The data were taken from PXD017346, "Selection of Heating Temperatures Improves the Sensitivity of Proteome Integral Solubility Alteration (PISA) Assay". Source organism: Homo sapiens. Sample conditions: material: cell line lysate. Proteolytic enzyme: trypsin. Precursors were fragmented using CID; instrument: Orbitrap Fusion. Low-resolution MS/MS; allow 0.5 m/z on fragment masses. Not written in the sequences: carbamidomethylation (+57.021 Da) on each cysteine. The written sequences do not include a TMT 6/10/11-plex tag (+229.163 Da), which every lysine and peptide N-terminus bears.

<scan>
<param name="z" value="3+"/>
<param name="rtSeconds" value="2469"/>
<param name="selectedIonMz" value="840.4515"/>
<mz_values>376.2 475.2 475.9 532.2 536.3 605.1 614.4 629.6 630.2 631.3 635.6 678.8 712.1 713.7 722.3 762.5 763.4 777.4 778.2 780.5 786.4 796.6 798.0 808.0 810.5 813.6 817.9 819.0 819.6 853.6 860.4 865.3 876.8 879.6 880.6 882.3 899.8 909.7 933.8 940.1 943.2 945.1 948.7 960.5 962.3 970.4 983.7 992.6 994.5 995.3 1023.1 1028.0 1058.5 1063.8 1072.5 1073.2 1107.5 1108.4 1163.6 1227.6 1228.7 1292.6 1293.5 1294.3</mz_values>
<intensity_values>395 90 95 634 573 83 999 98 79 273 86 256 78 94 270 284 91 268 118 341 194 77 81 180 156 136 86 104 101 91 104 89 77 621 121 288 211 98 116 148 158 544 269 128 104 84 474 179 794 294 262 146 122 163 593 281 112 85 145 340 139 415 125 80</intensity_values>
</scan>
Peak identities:
376.2: y1 +K
475.2: y2 +V
532.2: y3 +G
631.3: y4 +V
762.5: y5 +M
948.7: y6 +W
1163.6: y8 +SQ
796.6: y12^2+
865.3: y13^2+ +H
629.6: b9^2+
678.8: b10^2+ +V
722.3: b11^2+ +S
786.4: b12^2+ +Q
879.6: b13^2+ +W
945.1: b14^2+ +M
994.5: b15^2+ +V
1023.1: b16^2+ +G
1072.5: b17^2+ +V
1058.5: y7-H2O
777.4: b12-H2O^2+
763.4: y5 13C
Candidates, best first:
  SLM(+15.99)VDHVTEVSQWMVGVK (confidence 98%)
Modifications: oxidation on M3
Chemical formula: C106[13C]8H185N25[15N]2O32S2
Calculated monoisotopic mass: 2518.3329 Da
Error: -0.1 ppm
Bonds covered: 11 of 17
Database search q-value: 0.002
Order not fixed by the main ion series: S1-D5, V7-E9